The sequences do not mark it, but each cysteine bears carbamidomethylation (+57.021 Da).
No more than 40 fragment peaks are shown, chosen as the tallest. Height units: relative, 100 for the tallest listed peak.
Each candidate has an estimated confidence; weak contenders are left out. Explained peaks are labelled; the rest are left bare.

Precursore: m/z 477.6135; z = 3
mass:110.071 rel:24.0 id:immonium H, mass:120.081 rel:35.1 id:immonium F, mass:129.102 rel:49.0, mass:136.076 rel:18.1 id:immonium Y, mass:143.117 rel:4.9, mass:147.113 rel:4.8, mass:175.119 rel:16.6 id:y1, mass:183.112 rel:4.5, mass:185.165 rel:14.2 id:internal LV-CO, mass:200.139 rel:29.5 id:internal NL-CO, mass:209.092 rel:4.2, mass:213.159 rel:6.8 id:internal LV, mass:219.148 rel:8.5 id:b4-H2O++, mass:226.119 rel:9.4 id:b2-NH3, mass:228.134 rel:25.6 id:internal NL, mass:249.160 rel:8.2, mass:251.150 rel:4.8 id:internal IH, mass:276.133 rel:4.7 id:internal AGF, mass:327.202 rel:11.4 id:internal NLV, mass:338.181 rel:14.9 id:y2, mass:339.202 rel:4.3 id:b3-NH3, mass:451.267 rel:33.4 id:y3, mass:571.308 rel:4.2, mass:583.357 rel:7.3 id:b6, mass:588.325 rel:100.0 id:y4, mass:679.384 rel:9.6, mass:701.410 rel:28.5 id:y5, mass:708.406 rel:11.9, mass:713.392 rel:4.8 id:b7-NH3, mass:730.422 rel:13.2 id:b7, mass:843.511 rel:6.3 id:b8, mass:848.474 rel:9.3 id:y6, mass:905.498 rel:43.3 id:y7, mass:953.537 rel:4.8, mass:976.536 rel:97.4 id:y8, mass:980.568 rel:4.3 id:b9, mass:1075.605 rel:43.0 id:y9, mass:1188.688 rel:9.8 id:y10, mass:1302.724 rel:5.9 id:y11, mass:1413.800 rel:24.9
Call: KNLVAGFIHIYR
Conf.: near certain
Modified residues: none | Molecular formula: C68H107N19O15 | Precursor error: -0.5 ppm | Explained intensity: 83% | Backbone bonds with an ion: 11 of 11 | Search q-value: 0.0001 | Neutral mass: 1429.819 Da

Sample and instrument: Sample from Arabidopsis thaliana. The digesting enzyme was trypsin. The mass spectrometer used for acquisition was Q Exactive HF. These are deconvoluted peaks, so an ion of higher charge, the precursor included, can appear at its 1+ m/z.